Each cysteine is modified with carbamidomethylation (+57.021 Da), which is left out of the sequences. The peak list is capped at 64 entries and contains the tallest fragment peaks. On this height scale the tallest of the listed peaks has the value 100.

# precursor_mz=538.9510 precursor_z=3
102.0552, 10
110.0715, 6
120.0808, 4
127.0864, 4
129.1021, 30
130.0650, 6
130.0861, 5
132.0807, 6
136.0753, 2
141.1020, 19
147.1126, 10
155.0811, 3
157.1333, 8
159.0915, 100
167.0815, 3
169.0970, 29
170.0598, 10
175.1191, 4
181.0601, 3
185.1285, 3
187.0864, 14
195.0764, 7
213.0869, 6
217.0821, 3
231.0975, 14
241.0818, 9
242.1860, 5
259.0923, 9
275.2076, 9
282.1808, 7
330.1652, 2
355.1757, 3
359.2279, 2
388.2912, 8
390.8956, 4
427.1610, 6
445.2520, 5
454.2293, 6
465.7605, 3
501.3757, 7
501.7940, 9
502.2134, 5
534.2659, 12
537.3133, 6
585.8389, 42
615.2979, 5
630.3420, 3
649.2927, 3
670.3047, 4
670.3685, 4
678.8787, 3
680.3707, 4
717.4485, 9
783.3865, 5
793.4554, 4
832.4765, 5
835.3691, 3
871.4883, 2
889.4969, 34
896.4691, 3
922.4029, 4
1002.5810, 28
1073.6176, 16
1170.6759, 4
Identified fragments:
147.11  y1
275.21  y2
388.29  y3
501.38  y4
717.45  y6
359.23  y6^2+
832.48  y7
889.50  y8
445.25  y8^2+
1002.58  y9
501.79  y9^2+
1073.62  y10
537.31  y10^2+
1170.68  y11
585.84  y11^2+
390.90  y11^3+
678.88  y12^2+
259.09  b2
129.10  y1-H2O
130.09  y1-NH3
871.49  y8-H2O
670.37  y12-NH3^2+
241.08  b2-H2O
427.16  b3-H2O
102.06  a1
231.10  a2
141.10  PA-CO internal
157.13  AL-CO internal
169.10  PA internal
185.13  AL internal
217.08  SE internal
242.19  LK internal
282.18  PAL internal
330.17  SEI internal
355.18  WPA internal
454.23  PALGD internal
159.09  imm(W)
Rank 1: EEWPALGDSEILKK - 99%
Elemental formula: C73H115N17O24 | Monoisotopic mass: 1613.8301 Da | Precursor mass error: +0.7 ppm | Share of listed intensity explained: 78% | Cleavages seen: 11 of 13 | Source protein: Dystrophin (DMD, P11532) | Protein positions: 1073-1086 | Precursor neutral mass: 1613.831 Da | Stretches of unproven order: S9-E10

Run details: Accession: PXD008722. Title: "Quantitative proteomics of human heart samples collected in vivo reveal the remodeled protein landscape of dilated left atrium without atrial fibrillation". The sample was sourced from Homo sapiens. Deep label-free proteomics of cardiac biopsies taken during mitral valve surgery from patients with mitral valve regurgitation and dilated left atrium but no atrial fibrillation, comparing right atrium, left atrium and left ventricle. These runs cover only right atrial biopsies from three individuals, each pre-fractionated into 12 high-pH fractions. Protease for the digest: trypsin. Instrument and fragmentation method: Q Exactive, HCD.